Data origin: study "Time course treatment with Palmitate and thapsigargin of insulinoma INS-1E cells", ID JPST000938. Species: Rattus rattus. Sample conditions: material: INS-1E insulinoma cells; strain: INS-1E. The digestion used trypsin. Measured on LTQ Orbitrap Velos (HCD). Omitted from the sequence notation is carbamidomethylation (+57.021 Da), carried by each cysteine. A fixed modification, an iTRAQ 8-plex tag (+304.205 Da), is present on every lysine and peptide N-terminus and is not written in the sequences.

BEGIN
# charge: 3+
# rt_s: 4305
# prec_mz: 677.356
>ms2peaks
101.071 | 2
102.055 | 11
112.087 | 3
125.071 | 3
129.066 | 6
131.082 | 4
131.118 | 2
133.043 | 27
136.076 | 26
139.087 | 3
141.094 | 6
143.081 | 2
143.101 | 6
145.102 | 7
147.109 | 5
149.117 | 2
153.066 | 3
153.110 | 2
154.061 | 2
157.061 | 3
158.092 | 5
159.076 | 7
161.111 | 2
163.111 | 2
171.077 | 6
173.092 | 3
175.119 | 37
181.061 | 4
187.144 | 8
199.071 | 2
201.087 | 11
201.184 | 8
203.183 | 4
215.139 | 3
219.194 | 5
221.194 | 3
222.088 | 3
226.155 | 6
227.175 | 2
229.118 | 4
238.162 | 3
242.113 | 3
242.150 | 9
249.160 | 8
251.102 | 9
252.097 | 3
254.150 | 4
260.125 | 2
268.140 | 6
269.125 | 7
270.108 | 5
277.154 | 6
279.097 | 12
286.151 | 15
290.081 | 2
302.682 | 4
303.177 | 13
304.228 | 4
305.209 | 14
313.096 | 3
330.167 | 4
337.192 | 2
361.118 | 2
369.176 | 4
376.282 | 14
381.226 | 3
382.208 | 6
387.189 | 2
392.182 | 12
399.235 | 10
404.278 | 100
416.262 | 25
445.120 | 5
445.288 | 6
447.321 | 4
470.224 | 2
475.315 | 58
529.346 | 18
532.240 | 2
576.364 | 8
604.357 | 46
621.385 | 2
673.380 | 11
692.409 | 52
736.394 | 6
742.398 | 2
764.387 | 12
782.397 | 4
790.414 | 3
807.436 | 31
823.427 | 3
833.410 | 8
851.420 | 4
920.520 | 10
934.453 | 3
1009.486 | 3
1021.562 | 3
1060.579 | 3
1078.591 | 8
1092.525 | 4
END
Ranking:
* VAECSTGTLDYILQR, probability 0.99
Calculated monoisotopic mass: 2029.0457 Da; Cleavages seen: 14 of 14; Source protein: Alpha-ketoglutarate-dependent dioxygenase FTO (Fto, Q2A121); Measured neutral mass: 2029.046 Da; Order not fixed by the main ion series: none
Fragment assignments: 101.071 (imm Q), 102.055 (imm E), 112.087 (imm R-NH3), 131.082 (internal TG-CO), 133.043 (imm C(cam)), 136.076 (imm Y), 158.092 (y1-NH3), 159.076 (internal TG), 173.092 (internal AE-CO), 175.119 (y1), 187.144 (internal TL-CO), 201.087 (internal AE), 215.139 (internal TL), 227.175 (internal IL), 229.118 (internal LD), 242.113 (internal TGT-H2O), 242.150 (internal LQ), 249.160 (internal YI-CO), 251.102 (internal DY-CO), 260.125 (internal TGT), 277.154 (internal YI), 279.097 (internal DY), 286.151 (y2-NH3), 290.081 (internal EC), 303.177 (y2), 305.209 (intact tag), 330.167 (internal TLD), 361.118 (internal AEC), 376.282 (a1), 387.189 (internal GTLD), 392.182 (internal LDY), 399.235 (y3-NH3), 404.278 (b1), 416.262 (y3), 447.321 (a2), 475.315 (b2), 529.346 (y4), 576.364 (a3), 604.357 (b3), 692.409 (y5), 736.394 (a4), 764.387 (b4), 790.414 (y6-NH3), 807.436 (y6), 823.427 (a5), 833.410 (b5-H2O), 851.420 (b5), 920.520 (y7), 934.453 (b6-H2O), 1009.486 (b7), 1021.562 (y8), 1060.579 (y9-H2O), 1078.591 (y9), 1092.525 (b8-H2O)